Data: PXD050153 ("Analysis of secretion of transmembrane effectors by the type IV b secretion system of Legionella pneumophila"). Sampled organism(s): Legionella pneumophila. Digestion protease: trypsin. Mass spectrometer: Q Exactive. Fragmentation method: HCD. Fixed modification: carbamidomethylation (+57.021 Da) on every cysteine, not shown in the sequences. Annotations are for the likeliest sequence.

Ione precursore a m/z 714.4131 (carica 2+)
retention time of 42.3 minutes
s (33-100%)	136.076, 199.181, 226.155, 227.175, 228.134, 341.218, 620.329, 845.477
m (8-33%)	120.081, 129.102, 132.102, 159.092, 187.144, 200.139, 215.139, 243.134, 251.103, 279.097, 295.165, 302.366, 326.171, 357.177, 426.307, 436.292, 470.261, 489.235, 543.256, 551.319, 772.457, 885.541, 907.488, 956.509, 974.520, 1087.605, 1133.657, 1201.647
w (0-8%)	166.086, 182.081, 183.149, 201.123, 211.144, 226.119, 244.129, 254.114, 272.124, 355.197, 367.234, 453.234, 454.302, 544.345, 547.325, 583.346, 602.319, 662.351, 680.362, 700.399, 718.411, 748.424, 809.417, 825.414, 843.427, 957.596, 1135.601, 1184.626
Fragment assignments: y1 132.102; y2 295.165; y5 620.329; y6 748.424; y7 845.477; y8 974.520; y9 1087.605; y10 1201.647; b2 227.175; b3 341.218; b4 454.302; b5 583.346; b10 1133.657; y5-H2O 602.319; y8-H2O 956.509; y10-NH3 1184.626; b4-H2O 436.292; a2 199.181; a4 426.307; int(PI-CO) 183.149; int(IN-CO) 200.139; int(PI) 211.144; int(IE-CO) 215.139; int(PK) 226.155; int(IN) 228.134; int(IE) 243.134; int(DY-CO) 251.103; int(DY) 279.097; int(PID) 326.171; int(EPK) 355.197; int(NIE) 357.177; int(INIE) 470.261; int(PIDY) 489.235; int(PKPID) 551.319; imm Y 136.076
Likeliest peptide: IINIEPKPIDYL
Certainty: high
Bonds covered: 8 of 11; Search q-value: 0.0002; Protein: Uncharacterized protein (Q9RDY7); Residues: 258-269; Peptide ends: one end was not made by the enzyme; Residues the ladder does not order: P8-D10